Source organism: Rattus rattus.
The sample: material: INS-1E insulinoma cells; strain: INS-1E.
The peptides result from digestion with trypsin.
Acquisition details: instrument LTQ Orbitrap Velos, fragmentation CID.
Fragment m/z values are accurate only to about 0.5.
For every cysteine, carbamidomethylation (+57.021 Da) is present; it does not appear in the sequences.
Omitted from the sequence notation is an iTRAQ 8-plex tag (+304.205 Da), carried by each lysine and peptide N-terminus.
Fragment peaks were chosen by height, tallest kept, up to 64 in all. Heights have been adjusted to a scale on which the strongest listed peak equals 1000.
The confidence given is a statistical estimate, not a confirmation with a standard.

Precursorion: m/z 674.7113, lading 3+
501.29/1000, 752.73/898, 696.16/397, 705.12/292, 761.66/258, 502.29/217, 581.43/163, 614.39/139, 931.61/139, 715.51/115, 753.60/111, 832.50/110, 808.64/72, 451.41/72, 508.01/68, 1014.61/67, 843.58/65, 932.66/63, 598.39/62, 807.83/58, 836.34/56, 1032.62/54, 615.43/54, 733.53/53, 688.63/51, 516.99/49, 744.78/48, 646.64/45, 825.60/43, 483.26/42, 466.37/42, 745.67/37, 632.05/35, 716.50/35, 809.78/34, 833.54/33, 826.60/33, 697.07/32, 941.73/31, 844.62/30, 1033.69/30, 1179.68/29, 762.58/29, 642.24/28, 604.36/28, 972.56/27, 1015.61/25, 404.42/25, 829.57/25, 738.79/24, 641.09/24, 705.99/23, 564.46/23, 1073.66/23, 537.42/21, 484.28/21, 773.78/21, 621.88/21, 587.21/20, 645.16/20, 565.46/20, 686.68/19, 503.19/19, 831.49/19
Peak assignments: 501.29 (y4) | 614.39 (y5) | 715.51 (y6) | 843.58 (y7) | 733.53 (b4) | 832.50 (b5) | 931.61 (b6) | 1032.62 (b7) | 1179.68 (b8) | 705.12 (b10²⁺) | 761.66 (b11²⁺) | 1073.66 (y9-H2O) | 1014.61 (b7-H2O) | 581.43 (b8-H2O²⁺) | 696.16 (b10-H2O²⁺) | 752.73 (b11-H2O²⁺) | 502.29 (y4+i) | 615.43 (y5+i) | 716.50 (y6+i) | 833.54 (b5+i) | 844.62 (y7+i) | 932.66 (b6+i) | 1015.61 (b7-H2O+i) | 1033.69 (b7+i)
Putative peptide: LAEDVVTFQTLPTQR
Chance of being right: 99%
Calculated monoisotopic mass: 2021.1100 Da
Error: +1.0 ppm
Measured neutral mass: 2021.112 Da